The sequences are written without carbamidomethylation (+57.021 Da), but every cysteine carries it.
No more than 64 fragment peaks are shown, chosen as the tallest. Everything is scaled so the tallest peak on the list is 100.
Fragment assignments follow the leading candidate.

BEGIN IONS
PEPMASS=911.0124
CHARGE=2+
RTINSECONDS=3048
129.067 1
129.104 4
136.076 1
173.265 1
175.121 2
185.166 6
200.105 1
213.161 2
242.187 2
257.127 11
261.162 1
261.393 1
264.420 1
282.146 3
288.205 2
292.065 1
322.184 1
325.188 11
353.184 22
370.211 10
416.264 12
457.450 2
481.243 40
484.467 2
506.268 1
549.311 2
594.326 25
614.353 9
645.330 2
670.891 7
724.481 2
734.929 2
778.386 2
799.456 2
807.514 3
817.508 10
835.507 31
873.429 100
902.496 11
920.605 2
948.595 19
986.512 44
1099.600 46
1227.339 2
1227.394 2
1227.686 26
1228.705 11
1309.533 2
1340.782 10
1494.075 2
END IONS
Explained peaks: 175.121 y1 +R, 288.205 y2 +I, 416.264 y3 +Q, 645.330 y5 +ND, 873.429 y7 +PM, 986.512 y8 +L, 1099.600 y9 +L, 1227.686 y10 +K, 614.353 y10 2+, 1340.782 y11 +L, 670.891 y11 2+, 734.929 y12 2+ +Q, 282.146 b3 +(pyro)-QIG, 353.184 b4 +A, 481.243 b5 +Q, 594.326 b6 +L, 835.507 b8 +KL, 948.595 b9 +L, 817.508 b8-H2O, 325.188 a4, 807.514 a8, 902.496 p-NH3 2+, 129.067 int GA, 200.105 int AQ, 242.187 int LK, 257.127 int GAQ, 370.211 int IGAQ
Suggested sequence: (pyro)-QIGAQLKLLPMNDQIR
How sure: 0.99
Formula: C80H137N23O23S | Calculated mass: 1819.9978 Da | Precursor mass error: +6.8 ppm | Share of listed intensity explained: 89% | Organism: Homo sapiens | Measured neutral mass: 1820.010 Da

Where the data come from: The analysed material came from Homo sapiens. Proteolysis: trypsin. The method of fragmentation was HCD.